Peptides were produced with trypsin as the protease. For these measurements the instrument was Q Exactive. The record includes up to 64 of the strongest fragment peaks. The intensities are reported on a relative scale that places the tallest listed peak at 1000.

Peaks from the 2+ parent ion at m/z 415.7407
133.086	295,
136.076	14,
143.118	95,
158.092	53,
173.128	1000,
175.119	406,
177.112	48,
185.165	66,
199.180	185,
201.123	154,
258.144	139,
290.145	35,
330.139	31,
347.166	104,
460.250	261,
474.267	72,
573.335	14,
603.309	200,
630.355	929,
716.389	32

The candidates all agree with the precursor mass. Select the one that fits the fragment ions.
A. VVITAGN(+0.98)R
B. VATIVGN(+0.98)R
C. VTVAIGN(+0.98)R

C - VTVAIGN(+0.98)R.

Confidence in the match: 0.85
Alternatives: VTGLSTPR (0.15)
Peak identities (top candidate): 158.09 is y1-NH3, 173.13 is a2, 175.12 is y1, 201.12 is b2, 290.15 is y2, 330.14 is y3-NH3, 347.17 is y3, 460.25 is y4, 630.36 is y6